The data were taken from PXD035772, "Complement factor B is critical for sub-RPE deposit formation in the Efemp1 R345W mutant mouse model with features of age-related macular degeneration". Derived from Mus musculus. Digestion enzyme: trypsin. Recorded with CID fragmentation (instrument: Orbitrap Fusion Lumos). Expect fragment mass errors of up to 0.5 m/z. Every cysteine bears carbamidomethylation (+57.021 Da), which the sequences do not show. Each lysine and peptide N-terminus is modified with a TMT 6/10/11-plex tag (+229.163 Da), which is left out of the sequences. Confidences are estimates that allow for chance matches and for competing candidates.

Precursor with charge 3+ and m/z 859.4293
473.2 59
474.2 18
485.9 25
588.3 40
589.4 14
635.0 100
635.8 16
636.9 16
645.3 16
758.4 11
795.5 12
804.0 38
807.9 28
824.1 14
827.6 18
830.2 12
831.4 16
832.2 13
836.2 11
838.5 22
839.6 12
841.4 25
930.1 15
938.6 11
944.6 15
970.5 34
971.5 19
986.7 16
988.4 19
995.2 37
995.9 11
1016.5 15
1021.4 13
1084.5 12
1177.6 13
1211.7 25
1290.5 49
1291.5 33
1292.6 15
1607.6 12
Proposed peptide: CVGVGESDGSIW[Oxidation]NPDGIDPK (confidence 75%)
Precursor neutral mass: 2575.266 Da
Labelled peaks: y(2) = 473.2 | y(2) 13C = 474.2 | y(7)++ = 485.9 | y(3) = 588.3 | b(4) = 645.3 | y(5) = 758.4 | b(13)++ = 804.0 | y(13)++ = 830.2 | b(6) = 831.4 | b(16)++ = 938.6 | y(7) = 970.5 | y(7) 13C = 971.5 | b(17)++ = 995.2 | y(17)++ = 1016.5 | y(8) = 1084.5 | b(10) = 1177.6 | b(11) = 1290.5 | b(11) 13C = 1291.5